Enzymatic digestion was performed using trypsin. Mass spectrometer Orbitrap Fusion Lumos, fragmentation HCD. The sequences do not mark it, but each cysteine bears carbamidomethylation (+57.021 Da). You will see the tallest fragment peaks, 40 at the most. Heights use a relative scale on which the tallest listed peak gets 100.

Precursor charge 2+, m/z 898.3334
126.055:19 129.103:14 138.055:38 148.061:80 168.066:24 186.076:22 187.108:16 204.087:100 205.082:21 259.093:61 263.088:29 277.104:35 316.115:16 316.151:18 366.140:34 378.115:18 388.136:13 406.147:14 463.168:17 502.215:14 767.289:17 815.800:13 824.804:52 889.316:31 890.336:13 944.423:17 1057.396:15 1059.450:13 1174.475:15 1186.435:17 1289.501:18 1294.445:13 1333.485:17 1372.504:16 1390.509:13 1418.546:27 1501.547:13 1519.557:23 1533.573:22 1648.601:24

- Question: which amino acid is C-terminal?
  Glutamate, E.

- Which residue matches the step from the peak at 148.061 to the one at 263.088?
  Gap of 115.027 observed, consistent with residue mass 115.027 for aspartate (D).

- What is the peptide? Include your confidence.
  {"VKLDEDDEDDDEDDE": "almost certain"}

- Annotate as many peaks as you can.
  148.061 y1, 263.088 y2, 378.115 y3, 767.289 b13(2+), 815.800 b14-H2O(2+), 824.804 b14(2+), 944.423 b8, 1059.450 b9, 1174.475 b10, 1289.501 b11, 1418.546 b12, 1533.573 b13, 1648.601 b14

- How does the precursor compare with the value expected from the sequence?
  A theoretical m/z of 898.3292 puts the error at +4.6 ppm.

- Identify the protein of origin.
  Nucleophosmin (Npm1, Q61937, Mus musculus), residues 156 to 170.